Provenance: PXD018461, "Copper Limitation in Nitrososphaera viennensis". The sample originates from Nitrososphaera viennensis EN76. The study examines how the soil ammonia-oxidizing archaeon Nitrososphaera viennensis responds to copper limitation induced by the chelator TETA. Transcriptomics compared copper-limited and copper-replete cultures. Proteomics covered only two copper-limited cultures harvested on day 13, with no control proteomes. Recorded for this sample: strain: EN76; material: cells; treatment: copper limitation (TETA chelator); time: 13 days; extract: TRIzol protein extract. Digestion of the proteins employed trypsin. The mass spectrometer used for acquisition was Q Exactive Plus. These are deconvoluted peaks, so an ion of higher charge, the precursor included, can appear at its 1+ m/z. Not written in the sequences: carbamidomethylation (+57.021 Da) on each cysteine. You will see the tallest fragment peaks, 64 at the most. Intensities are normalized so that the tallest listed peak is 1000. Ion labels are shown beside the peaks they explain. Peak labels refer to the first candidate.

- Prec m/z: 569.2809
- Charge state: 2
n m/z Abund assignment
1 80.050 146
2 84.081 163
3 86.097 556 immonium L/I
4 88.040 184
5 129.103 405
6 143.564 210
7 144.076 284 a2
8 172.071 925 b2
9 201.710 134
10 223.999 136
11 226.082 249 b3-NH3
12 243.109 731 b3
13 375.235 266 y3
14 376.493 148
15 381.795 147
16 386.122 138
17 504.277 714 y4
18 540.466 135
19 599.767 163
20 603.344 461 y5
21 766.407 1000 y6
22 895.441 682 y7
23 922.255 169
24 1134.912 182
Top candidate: NGAEYVESLR
Confidence in the match: secure, 99%
Modifications: none; Monoisotopic mass: 1136.5462 Da; Share of listed intensity explained: 70%; Backbone bonds with an ion: 6 of 9; Protein: 4-hydroxybutyryl-CoA dehydratase (NVIE_017160, A0A060HL93); Residues: 5-14; Species: Nitrososphaera viennensis; Order not fixed by the main ion series: N1-G2, S8-R10